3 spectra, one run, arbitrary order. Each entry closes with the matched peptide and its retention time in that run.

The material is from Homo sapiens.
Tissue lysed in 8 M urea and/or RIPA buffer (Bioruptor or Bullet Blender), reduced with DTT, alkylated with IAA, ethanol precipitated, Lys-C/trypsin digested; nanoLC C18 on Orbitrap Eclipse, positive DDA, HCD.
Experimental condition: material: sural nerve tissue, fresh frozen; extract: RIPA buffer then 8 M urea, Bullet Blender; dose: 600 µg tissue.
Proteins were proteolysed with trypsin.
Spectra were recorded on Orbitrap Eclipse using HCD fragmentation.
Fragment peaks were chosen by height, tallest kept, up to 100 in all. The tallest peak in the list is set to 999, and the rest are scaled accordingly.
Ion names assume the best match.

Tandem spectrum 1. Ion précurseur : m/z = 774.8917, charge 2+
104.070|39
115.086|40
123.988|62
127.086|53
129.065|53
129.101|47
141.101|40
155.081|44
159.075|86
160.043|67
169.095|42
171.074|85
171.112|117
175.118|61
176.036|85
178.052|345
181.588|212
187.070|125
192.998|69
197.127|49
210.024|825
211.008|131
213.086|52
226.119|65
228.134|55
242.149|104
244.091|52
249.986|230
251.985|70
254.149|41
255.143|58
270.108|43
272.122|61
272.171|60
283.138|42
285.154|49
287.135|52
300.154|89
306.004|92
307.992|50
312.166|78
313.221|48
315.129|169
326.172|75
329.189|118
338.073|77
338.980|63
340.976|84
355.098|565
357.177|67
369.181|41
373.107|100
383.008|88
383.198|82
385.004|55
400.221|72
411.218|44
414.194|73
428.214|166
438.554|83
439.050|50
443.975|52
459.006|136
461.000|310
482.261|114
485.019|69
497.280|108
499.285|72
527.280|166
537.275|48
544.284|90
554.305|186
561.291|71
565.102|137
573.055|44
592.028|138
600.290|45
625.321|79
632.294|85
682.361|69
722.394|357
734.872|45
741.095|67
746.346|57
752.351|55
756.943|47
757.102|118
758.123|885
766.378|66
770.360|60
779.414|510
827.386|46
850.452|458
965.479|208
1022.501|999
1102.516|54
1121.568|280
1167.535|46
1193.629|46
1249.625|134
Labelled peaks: 175.118 = y1 +R, 272.171 = y2 +P, 329.189 = y3 +G, 497.280 = y5 +PA, 554.305 = y6 +G, 722.394 = y8 +PA, 779.414 = y9 +G, 850.452 = y10 +A, 965.479 = y11 +N(deam), 1022.501 = y12 +G, 1121.568 = y13 +V, 561.291 = y13++, 1249.625 = y15 +GA, 625.321 = y15++, 187.070 = b2 +GE, 300.154 = b3 +I, 357.177 = b4 +G, 428.214 = b5 +A, 527.280 = b6 +V, 770.360 = b9 +GN(deam)A, 827.386 = b10 +G, 255.143 = y2-NH3, 312.166 = y3-NH3, 383.198 = y4-NH3, 537.275 = y6-NH3, 752.351 = b9-H2O, 159.075 = a2, 400.221 = a5, 499.285 = a6, 766.378 = precursor-NH3++, 226.119 = int AGP, 228.134 = int GAV, 242.149 = int IGA, 244.091 = int GN(deam)A, 272.122 = int VGN(deam), 283.138 = int GPAG, 285.154 = int GAVG
Proposed peptide: GEIGAVGN(deam)AGPAGPAGPR - firm
Eluted at 58.9 min

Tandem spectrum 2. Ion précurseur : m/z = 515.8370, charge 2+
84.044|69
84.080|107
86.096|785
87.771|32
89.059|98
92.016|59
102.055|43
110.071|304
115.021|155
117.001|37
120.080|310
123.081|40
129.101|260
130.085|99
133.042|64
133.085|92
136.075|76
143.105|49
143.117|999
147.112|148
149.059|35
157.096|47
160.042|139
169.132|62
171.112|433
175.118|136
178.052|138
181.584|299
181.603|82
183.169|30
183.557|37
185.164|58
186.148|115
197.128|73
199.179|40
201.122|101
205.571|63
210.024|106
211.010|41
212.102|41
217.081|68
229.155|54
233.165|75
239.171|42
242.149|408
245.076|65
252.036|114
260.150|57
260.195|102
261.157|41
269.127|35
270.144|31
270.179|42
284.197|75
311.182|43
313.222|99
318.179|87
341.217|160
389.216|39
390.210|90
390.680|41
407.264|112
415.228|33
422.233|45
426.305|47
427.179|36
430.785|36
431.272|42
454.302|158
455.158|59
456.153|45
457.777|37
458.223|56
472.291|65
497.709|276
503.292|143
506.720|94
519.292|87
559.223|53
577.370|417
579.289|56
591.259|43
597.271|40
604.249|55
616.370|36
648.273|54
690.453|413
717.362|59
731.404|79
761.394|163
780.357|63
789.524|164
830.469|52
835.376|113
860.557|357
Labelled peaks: 147.112 = y1 +K, 260.195 = y2 +L, 407.264 = y3 +F, 577.370 = y5 +GI, 690.453 = y6 +L, 789.524 = y7 +V, 860.557 = y8 +A, 430.785 = y8++, 171.112 = b2 +GL, 242.149 = b3 +A, 341.217 = b4 +V, 454.302 = b5 +L, 129.101 = y1-H2O, 130.085 = y1-NH3, 143.117 = a2, 313.222 = a4, 426.305 = a5, 233.165 = int IF-CO, 261.157 = int IF, 270.179 = int VLG, 284.197 = int LAV, 318.179 = int GIF, 84.080 = immonium K-NH3, 86.096 = immonium L/I, 120.080 = immonium F
Proposed peptide: GLAVLGIFLK - firm
Eluted at 119.4 min

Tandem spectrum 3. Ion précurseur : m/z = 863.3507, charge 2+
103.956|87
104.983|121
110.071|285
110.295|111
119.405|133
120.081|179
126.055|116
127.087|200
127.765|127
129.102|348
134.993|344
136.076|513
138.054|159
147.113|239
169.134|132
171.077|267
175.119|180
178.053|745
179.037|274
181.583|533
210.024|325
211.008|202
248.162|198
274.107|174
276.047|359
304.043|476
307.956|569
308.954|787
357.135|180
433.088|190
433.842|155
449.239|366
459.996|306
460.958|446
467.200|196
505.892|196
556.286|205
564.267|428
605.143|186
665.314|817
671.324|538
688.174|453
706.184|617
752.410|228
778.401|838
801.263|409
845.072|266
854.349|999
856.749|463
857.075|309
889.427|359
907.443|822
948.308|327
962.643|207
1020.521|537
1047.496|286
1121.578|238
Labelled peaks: 147.113 = y1 +K, 248.162 = y2 +T, 449.239 = y4 +SN, 564.267 = y5 +D, 665.314 = y6 +T, 778.401 = y7 +L, 907.443 = y8 +E, 1020.521 = y9 +L, 1121.578 = y10 +T, 304.043 = b2 +C(pyrocam)C(cam), 433.088 = b3 +E, 605.143 = b5 +DG, 706.184 = b6 +T, 948.308 = b8 +LE, 129.102 = y1-H2O, 889.427 = y8-H2O, 688.174 = b6-H2O, 801.263 = b7-H2O, 276.047 = a2, 854.349 = precursor-H2O++, 274.107 = int DGT
Proposed peptide: C(pyrocam)C(cam)EDGTLELTDSNTK - good
Eluted at 84.0 min